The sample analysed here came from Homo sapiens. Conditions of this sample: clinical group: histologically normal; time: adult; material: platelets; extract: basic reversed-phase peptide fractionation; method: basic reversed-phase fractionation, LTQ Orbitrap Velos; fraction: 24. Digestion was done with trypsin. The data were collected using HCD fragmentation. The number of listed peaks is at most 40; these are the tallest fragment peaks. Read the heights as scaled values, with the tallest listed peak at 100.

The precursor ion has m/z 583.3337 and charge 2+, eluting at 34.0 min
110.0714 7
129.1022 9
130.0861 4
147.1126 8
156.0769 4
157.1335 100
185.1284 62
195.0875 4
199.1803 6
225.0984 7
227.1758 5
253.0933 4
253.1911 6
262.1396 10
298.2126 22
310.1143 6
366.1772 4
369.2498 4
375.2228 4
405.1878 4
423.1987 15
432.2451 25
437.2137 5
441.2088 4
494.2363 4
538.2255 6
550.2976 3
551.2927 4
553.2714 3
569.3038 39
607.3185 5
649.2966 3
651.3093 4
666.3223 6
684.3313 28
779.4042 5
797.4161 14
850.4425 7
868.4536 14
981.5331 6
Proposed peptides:
1. ALLALN(deam)HGLDK (prob. 99%)
Molecular formula: C52H88N14O16
Calculated monoisotopic mass: 1164.6503 Da
Precursor mass error: +2.2 ppm
Cleavages seen: 9 of 10
From protein: Stromal interaction molecule 1 (STIM1, Q13586)
Location: 582-592
Taxon: Homo sapiens
Measured neutral mass: 1164.653 Da
Order not shown by the fragments: A1-L2
Annotation: y1 147.11 | y2 262.14 | y3 375.22 | y4 432.25 | y5 569.30 | y6 684.33 | y7 797.42 | y8 868.45 | y9 981.53 | b2 185.13 | b3 298.21 | b4 369.25 | y1-H2O 129.10 | y1-NH3 130.09 | y5-H2O 551.29 | y6-H2O 666.32 | y7-H2O 779.40 | y8-H2O 850.44 | a2 157.13 | HG internal 195.09 | LL-CO internal 199.18 | N(deam)H-CO internal 225.10 | LL internal 227.18 | N(deam)H internal 253.09 | N(deam)HG internal 310.11 | LN(deam)H internal 366.18 | LN(deam)HG internal 423.20 | ALN(deam)H internal 437.21 | immonium H 110.07